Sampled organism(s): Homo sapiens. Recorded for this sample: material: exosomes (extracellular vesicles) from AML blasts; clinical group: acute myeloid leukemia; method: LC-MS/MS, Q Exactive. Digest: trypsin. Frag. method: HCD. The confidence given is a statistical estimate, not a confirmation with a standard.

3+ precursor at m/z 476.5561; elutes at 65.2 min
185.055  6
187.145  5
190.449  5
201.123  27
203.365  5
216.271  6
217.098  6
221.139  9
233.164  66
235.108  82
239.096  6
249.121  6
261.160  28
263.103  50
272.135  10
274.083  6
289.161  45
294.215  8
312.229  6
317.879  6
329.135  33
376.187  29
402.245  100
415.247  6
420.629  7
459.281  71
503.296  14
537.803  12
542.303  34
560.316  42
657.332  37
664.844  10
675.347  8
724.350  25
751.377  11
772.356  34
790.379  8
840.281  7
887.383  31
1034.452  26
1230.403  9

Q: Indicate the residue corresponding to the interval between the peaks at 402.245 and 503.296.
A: Between the peaks lies a gap of 101.051, matching threonine (T), for which the residue mass is 101.048.

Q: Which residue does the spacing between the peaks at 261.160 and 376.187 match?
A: Delta = 115.027; match: aspartate (D) (residue mass 115.027).

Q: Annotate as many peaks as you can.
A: 289.161 = y_2 +NR, 402.245 = y_3 +L, 503.296 = y_4 +T, 560.316 = y_5 +G, 675.347 = y_6 +D, 790.379 = y_7 +D, 261.160 = b_2 +IF, 376.187 = b_3 +D, 272.135 = y_2-NH3, 542.303 = y_5-H2O, 657.332 = y_6-H2O, 772.356 = y_7-H2O, 887.383 = y_8-H2O, 1034.452 = y_9-H2O, 233.164 = a_2, 235.108 = int(FD-CO), 263.103 = int(FD)

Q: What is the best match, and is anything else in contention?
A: IFDFDDDGTLNR (confident)

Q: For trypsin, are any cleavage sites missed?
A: No missed cleavages.